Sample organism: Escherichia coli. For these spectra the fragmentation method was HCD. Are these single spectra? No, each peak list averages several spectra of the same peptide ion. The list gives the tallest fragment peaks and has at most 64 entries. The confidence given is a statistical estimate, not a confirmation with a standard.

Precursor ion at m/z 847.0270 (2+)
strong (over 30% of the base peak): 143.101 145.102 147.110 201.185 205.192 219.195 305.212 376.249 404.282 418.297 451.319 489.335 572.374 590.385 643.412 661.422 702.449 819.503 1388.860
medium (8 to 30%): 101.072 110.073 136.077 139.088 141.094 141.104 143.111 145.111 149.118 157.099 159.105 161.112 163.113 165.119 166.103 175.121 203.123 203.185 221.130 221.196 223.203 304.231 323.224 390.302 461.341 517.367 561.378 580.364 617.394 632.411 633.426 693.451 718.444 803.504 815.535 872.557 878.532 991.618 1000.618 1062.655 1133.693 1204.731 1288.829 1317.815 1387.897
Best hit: [iTRAQ8plex]-ALAAALGQIEK[iTRAQ8plex]
Confidence in the match: near certain
Not ruled out: none in contention
Modified residues: an iTRAQ 8-plex tag on the N-terminus and an iTRAQ 8-plex tag on K11 | Formula: C62[13C]14H133N19[15N]2O21 | Explained intensity: 29% | Bond coverage: 10 of 10 | Protein match: Protein RecA (recA, P0A7G6) | Protein positions: 10-20 | Stretches of unproven order: none
Fragment assignments: 489.335 b(2); 376.249 b(1); 451.319 y(1); 305.212 tag ion; 702.449 b(5); 815.535 b(6); 878.532 y(5); 461.341 a(2); 1000.618 b(8); 580.364 y(2); 803.504 y(4)-18; 1204.731 y(9); 1133.693 y(8); 693.451 y(3); 991.618 y(6); 1317.815 y(10); 101.072 immonium Q; 872.557 b(7); 1062.655 y(7)